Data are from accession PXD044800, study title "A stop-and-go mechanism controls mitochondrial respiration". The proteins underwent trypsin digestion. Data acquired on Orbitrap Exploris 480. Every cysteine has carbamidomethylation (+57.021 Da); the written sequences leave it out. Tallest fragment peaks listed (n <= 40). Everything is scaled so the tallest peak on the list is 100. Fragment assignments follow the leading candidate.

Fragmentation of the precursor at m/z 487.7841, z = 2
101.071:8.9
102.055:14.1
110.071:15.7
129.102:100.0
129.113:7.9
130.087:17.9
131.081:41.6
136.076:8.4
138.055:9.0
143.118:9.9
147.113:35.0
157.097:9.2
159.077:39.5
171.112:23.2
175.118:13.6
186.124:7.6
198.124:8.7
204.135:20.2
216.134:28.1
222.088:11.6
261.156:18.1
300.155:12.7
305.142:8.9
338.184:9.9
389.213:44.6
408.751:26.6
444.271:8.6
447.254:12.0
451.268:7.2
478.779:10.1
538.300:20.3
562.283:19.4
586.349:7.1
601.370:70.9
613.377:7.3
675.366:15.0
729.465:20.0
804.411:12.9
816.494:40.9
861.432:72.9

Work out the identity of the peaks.
147.113 y1 +K, 204.135 y2 +G, 389.213 y4 +GQ, 601.370 y6 +LV, 729.465 y7 +K, 816.494 y8 +S, 408.751 y8++, 444.271 y9++ +A, 159.077 b2 +SA, 586.349 b6, 129.102 y1-H2O, 130.087 y1-NH3, 186.124 y2-H2O, 131.081 a2, 478.779 p-H2O++, 157.097 internal VG, 198.124 internal SK-H2O, 216.134 internal SK, 101.071 immonium Q

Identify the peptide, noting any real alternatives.
SASKLVGQGK
Match confidence: 0.99

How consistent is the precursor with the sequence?
The calculated m/z is 487.7851, so the error is -2.0 ppm.